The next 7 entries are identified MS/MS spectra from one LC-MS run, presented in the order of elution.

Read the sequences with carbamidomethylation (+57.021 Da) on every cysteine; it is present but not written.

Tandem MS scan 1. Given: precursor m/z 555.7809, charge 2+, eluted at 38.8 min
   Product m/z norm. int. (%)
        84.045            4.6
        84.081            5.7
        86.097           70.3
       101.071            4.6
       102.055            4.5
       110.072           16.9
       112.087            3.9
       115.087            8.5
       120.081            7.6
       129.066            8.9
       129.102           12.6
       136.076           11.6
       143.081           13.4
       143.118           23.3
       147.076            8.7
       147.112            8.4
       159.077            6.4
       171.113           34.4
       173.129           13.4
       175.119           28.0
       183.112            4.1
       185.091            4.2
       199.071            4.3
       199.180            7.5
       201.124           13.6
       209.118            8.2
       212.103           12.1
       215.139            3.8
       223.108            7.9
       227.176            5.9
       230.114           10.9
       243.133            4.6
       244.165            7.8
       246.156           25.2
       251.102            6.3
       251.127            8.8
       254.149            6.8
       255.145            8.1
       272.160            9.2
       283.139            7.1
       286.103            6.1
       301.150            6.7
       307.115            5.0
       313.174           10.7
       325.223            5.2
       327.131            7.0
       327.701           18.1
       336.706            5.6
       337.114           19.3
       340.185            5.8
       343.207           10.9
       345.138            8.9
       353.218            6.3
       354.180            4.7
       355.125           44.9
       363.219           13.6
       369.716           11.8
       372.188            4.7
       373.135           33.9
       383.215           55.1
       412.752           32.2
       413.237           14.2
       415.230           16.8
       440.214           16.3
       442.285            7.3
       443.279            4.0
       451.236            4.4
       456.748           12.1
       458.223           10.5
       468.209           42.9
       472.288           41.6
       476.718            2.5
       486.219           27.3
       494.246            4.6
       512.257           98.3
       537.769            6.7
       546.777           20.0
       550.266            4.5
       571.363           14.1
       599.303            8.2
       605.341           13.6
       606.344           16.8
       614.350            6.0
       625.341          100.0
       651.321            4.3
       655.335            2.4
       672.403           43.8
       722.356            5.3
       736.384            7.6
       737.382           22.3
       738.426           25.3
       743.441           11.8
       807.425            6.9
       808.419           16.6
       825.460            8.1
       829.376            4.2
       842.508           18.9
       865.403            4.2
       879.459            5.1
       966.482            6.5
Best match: [-17.0265]-QSSSLLEHAR
Estimated probability: 99%
Monoisotopic mass: 1109.5465 Da
What each peak is: 84.05 is a_1, 86.10 is immonium L/I, 101.07 is immonium Q, 102.06 is immonium E, 110.07 is immonium H, 112.09 is immonium R-NH3, 173.13 is internal SL-CO, 175.12 is y_1, 183.11 is internal SL-H2O, 199.07 is b_2, 199.18 is internal LL-CO, 201.12 is internal SL, 215.14 is internal LE-CO, 227.18 is internal LL, 243.13 is internal LE, 246.16 is y_2, 286.10 is b_3, 313.17 is y_5(2+), 345.14 is a_4, 355.13 is b_4-H2O, 369.72 is y_6(2+), 373.14 is b_4, 383.22 is y_3, 413.24 is y_7(2+), 456.75 is y_8(2+), 458.22 is a_5, 468.21 is b_5-H2O, 486.22 is b_5, 494.25 is y_4-H2O, 512.26 is y_4, 546.78 is prec-H2O(2+), 599.30 is b_6, 625.34 is y_5, 738.43 is y_6, 825.46 is y_7, 865.40 is b_8
Likely interfering peptide: AASAAMYVPAR, 2+, precursor 554.29. Ions: 143.08 is b_2, 230.11 is b_3, 301.15 is b_4, 343.21 is y_3, 372.19 is b_5, 605.34 is y_5, 736.38 is y_6

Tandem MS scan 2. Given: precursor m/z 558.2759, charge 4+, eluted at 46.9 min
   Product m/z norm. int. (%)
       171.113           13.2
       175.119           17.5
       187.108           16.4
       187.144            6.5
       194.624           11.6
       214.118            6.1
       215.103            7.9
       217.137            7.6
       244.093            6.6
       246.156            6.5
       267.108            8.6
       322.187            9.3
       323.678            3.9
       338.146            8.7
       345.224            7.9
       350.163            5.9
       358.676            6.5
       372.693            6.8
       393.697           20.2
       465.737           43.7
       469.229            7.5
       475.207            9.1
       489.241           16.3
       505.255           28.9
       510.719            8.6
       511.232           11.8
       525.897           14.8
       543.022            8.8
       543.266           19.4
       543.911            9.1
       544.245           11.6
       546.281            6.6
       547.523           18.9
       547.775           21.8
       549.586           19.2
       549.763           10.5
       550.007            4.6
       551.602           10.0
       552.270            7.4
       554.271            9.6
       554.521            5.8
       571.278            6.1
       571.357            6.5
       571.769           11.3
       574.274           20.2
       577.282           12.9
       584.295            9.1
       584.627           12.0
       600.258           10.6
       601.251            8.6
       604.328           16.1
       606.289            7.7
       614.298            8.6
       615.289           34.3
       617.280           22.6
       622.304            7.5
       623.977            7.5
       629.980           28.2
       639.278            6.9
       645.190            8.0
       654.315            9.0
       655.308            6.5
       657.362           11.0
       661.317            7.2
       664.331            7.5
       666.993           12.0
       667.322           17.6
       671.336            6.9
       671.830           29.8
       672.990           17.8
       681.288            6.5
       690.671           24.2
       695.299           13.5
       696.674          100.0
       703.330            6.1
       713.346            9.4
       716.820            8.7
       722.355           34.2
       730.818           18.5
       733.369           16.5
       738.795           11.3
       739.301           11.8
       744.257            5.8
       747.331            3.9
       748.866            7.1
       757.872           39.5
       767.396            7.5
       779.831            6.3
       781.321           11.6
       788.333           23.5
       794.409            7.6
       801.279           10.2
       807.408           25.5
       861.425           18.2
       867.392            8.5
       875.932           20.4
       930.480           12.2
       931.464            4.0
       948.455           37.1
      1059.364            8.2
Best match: [+43.0058]-VAEHHVATLSGHSQEVCGLR
Estimated probability: 99%
Monoisotopic mass: 2229.0709 Da
What each peak is: 171.11 is internal VA, 175.12 is y_1, 214.12 is b_2, 267.11 is internal EH, 338.15 is internal AEH, 345.22 is y_3, 358.68 is b_6(2+), 475.21 is internal AEHH, 505.26 is y_4, 543.27 is y_9(2+), 571.77 is y_10(2+), 584.30 is y_16(3+), 584.63 is y_16(3+) iso1, 604.33 is y_5, 606.29 is y_11-H2O(2+), 615.29 is y_11(2+), 617.28 is b_5, 629.98 is y_17(3+), 671.83 is y_12(2+), 672.99 is y_18(3+), 696.67 is y_19(3+), 713.35 is y_13-H2O(2+), 722.36 is y_13(2+), 733.37 is y_6, 748.87 is y_14-H2O(2+), 757.87 is y_14(2+), 807.41 is y_15(2+), 861.43 is y_7, 875.93 is y_16(2+), 948.46 is y_8

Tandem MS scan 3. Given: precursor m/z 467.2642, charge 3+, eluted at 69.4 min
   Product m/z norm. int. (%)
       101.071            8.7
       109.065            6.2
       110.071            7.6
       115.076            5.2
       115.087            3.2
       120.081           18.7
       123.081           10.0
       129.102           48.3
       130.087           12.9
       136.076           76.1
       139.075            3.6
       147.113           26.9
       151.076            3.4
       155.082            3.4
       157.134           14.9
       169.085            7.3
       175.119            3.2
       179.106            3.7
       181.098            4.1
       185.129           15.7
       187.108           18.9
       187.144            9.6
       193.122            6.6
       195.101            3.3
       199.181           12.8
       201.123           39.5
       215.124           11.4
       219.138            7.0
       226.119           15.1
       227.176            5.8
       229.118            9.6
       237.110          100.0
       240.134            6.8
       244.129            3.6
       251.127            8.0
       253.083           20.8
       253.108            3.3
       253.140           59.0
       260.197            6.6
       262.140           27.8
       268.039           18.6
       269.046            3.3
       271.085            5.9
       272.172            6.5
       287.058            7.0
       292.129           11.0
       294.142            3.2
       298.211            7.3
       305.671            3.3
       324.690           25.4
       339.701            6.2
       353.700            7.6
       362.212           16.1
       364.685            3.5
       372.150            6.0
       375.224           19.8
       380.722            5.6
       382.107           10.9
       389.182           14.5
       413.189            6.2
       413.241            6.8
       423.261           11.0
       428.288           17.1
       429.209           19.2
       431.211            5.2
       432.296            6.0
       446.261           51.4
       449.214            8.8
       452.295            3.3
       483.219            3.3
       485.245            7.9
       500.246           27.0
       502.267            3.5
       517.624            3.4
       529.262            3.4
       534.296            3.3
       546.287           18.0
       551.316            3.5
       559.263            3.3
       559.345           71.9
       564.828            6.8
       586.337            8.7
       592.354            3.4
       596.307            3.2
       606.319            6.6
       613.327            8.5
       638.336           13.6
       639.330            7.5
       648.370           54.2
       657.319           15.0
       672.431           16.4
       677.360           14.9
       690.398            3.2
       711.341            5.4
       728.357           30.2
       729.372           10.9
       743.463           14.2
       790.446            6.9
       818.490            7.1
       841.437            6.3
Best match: DIKN[+0.9840]GQALLALDK
Estimated probability: 98%
Monoisotopic mass: 1398.7718 Da
What each peak is: 101.07 is immonium Q, 129.10 is y_1-H2O, 130.09 is y_1-NH3, 147.11 is y_1, 201.12 is a_2, 229.12 is b_2, 244.13 is y_2-H2O, 262.14 is y_2, 298.21 is internal ALL, 364.69 is b_7(2+), 372.15 is internal N[+0.9840]GQA, 375.22 is y_3, 413.24 is internal LALD, 429.21 is internal KN[+0.9840]GQ, 446.26 is y_4, 529.26 is b_5, 559.35 is y_5, 586.34 is y_11(2+), 657.32 is b_6, 672.43 is y_6, 728.36 is b_7, 743.46 is y_7, 841.44 is b_8

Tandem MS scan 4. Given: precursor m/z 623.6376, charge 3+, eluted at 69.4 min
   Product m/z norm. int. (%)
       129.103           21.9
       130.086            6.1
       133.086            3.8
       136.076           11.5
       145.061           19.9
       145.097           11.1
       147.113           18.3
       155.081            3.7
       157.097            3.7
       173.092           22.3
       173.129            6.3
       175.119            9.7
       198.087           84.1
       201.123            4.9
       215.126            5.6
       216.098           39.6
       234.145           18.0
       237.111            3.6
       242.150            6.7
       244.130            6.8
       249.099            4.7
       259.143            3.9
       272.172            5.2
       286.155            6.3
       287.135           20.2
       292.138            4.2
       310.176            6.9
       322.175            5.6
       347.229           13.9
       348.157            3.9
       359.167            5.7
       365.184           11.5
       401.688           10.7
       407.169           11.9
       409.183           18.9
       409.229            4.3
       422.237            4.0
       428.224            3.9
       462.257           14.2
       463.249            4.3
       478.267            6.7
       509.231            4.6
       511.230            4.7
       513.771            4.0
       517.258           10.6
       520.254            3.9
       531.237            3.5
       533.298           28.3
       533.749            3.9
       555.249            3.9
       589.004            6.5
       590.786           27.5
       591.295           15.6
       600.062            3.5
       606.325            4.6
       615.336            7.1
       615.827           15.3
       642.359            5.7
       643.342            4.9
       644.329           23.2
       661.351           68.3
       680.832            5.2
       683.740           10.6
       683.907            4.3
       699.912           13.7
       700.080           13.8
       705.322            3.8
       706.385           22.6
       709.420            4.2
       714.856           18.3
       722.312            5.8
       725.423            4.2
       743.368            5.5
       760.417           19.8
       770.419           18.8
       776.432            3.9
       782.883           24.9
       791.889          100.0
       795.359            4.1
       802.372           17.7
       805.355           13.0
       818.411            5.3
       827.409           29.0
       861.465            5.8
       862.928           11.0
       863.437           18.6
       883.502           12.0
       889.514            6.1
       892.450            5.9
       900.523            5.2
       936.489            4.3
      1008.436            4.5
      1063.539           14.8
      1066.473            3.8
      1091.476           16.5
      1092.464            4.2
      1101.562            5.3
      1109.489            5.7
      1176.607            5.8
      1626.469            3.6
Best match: [+43.0058]-TAAPGHDLSDTVQADLSK
Estimated probability: 99%
Monoisotopic mass: 1867.8912 Da
What each peak is: 129.10 is y_1-H2O, 130.09 is y_1-NH3, 145.06 is b_1, 147.11 is y_1, 155.08 is internal PG, 173.13 is internal LS-CO, 198.09 is b_2-H2O, 201.12 is internal LS, 216.10 is b_2, 234.15 is y_2, 259.14 is a_3, 287.14 is b_3, 292.14 is internal PGH, 322.18 is y_6-H2O(2+), 347.23 is y_3, 407.17 is internal PGHD, 422.24 is y_8-H2O(2+), 462.26 is y_4, 520.25 is internal PGHDL, 533.30 is y_5, 555.25 is b_11(2+), 643.34 is y_6-H2O, 644.33 is y_6-NH3, 661.35 is y_6, 714.86 is y_13(2+), 743.37 is y_14(2+), 760.42 is y_7, 782.88 is y_15-H2O(2+), 791.89 is y_15(2+), 818.41 is y_16-H2O(2+), 827.41 is y_16(2+), 861.47 is y_8, 862.93 is y_17(2+), 863.44 is y_17(2+) iso1, 1008.44 is b_10, 1063.54 is y_10, 1091.48 is b_11-H2O, 1109.49 is b_11, 1176.61 is y_11

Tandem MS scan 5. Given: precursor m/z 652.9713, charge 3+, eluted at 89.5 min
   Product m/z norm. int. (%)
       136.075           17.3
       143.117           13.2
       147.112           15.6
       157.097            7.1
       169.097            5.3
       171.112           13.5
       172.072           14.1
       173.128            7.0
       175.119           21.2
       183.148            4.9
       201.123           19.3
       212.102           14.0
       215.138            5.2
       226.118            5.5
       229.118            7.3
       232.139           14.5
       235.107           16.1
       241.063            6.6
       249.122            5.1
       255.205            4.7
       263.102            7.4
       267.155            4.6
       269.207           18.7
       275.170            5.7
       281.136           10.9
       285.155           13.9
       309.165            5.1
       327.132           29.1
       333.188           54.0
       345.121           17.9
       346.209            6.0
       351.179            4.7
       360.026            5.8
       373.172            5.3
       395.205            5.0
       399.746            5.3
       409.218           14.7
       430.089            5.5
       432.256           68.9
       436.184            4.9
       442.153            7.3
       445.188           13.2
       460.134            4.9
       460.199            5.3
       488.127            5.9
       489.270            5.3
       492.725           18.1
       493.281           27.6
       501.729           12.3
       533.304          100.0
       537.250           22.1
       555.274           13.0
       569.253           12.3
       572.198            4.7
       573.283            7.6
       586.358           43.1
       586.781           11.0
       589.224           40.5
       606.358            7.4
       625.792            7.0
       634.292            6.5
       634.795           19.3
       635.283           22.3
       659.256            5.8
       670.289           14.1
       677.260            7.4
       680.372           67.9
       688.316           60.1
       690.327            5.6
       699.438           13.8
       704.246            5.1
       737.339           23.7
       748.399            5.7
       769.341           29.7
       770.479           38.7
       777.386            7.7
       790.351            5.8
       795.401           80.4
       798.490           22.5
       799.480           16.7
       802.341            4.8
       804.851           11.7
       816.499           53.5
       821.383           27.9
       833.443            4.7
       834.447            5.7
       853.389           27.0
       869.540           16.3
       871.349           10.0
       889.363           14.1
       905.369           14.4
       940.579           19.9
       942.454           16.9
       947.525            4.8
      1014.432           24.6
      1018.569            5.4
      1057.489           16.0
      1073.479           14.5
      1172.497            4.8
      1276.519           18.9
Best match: VGDTSLDPNDFDFTVTGR isolated at M+1
Estimated probability: 90%
Monoisotopic mass: 1954.8908 Da
What each peak is: 157.10 is b_2, 175.12 is y_1, 232.14 is y_2, 267.16 is y_5(2+), 333.19 is y_3, 373.17 is b_4, 432.26 is y_4, 442.15 is internal DPND, 460.20 is b_5, 533.30 is y_5, 555.27 is b_6-H2O, 573.28 is b_6, 589.22 is internal PNDFD, 625.79 is y_11-H2O(2+), 634.80 is y_11(2+), 680.37 is y_6, 688.32 is b_7, 777.39 is y_7-H2O, 795.40 is y_7, 942.45 is y_8, 1014.43 is b_10, 1057.49 is y_9, 1276.52 is b_12

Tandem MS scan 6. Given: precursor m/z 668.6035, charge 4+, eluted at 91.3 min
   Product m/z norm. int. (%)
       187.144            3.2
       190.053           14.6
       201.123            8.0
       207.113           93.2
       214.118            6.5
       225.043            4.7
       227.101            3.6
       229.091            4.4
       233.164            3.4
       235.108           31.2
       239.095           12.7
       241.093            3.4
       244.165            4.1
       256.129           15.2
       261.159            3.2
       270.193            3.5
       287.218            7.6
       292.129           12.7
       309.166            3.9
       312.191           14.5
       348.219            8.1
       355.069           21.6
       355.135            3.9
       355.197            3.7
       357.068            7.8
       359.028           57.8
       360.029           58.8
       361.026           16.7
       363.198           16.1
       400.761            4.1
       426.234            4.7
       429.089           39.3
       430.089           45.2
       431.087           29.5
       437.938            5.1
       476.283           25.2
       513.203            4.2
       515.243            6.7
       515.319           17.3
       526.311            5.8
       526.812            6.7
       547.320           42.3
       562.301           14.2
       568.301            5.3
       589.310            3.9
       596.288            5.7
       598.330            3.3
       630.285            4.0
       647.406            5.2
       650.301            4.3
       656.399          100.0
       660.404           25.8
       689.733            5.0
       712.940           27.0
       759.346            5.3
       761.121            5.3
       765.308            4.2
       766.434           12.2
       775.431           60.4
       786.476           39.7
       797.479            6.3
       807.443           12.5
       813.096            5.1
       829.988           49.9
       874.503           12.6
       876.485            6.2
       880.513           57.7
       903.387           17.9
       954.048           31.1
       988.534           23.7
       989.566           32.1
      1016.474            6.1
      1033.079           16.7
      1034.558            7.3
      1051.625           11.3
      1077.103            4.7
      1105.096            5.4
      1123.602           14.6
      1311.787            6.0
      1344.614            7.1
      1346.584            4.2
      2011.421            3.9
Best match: AYGGGGGSSAFTSFLPPRPLVHPLTGK
Estimated probability: 90%
Monoisotopic mass: 2670.3918 Da
What each peak is: 201.12 is y_4-NH3(2+), 207.11 is a_2, 229.09 is internal GGGG, 233.16 is internal FL-CO, 235.11 is b_2, 261.16 is internal FL, 292.13 is b_3, 312.19 is internal PLT, 437.94 is y_12(3+), 515.32 is y_5, 656.40 is y_12(2+), 712.94 is y_13(2+), 765.31 is b_10, 786.48 is y_14(2+), 813.10 is y_25(3+), 829.99 is y_15(2+), 880.51 is y_16(2+), 954.05 is y_17(2+), 989.57 is y_18(2+), 1033.08 is y_19(2+), 1311.79 is y_12

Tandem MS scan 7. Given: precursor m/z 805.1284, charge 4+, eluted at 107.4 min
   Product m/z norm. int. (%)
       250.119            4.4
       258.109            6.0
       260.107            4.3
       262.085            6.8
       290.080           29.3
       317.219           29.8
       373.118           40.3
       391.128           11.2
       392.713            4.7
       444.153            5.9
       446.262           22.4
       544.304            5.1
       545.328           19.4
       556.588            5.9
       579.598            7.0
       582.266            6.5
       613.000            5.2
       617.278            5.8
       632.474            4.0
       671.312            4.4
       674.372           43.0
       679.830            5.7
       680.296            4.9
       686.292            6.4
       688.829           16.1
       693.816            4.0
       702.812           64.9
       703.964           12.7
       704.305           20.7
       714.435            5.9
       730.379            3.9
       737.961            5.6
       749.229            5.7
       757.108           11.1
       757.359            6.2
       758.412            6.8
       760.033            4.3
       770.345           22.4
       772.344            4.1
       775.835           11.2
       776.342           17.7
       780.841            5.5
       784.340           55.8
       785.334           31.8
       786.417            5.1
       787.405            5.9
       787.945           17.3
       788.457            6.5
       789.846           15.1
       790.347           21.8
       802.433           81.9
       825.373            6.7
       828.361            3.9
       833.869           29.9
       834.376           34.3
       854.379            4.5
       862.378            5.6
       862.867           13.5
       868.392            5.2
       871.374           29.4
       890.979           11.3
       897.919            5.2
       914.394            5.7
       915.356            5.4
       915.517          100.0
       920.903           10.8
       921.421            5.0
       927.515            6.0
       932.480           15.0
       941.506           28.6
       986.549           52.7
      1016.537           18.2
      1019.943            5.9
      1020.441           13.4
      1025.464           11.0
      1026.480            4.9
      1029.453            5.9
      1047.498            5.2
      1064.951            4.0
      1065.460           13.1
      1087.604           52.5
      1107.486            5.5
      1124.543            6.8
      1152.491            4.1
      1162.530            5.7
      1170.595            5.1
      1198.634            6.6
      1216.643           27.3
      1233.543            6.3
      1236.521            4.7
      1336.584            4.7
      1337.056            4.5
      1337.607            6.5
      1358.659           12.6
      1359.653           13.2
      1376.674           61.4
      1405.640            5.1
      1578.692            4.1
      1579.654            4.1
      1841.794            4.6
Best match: SSPSFSSLHYQDAGNYVCETALQEVEGLK isolated at M+1
Estimated probability: 90%
Monoisotopic mass: 3215.4717 Da
What each peak is: 258.11 is internal QE, 260.11 is internal VC, 262.09 is internal CE-CO, 290.08 is internal CE, 317.22 is y_3, 373.12 is internal CET-H2O, 391.13 is internal CET, 392.71 is y_7-H2O(2+), 446.26 is y_4, 544.30 is y_10(2+), 545.33 is y_5, 674.37 is y_6, 679.83 is y_12-H2O(2+), 680.30 is b_7, 704.31 is b_13(2+), 780.84 is b_15-H2O(2+), 789.85 is b_15(2+), 790.35 is b_15(2+) iso1, 802.43 is y_7, 862.38 is b_16-H2O(2+), 862.87 is b_16-NH3(2+), 871.37 is b_16(2+), 915.52 is y_8, 920.90 is b_17(2+), 986.55 is y_9, 1065.46 is b_19(2+), 1087.60 is y_10, 1198.63 is y_11-H2O, 1216.64 is y_11, 1336.58 is b_12, 1358.66 is y_12-H2O, 1359.65 is y_12-NH3, 1376.67 is y_12, 1578.69 is b_15

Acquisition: Sample: Homo sapiens. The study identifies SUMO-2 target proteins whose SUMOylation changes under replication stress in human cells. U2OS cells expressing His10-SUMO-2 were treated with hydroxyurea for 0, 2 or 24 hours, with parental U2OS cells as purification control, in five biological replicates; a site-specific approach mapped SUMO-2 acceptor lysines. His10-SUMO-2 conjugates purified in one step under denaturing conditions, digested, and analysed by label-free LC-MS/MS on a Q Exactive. For digestion, trypsin was used. Precursors were fragmented using HCD.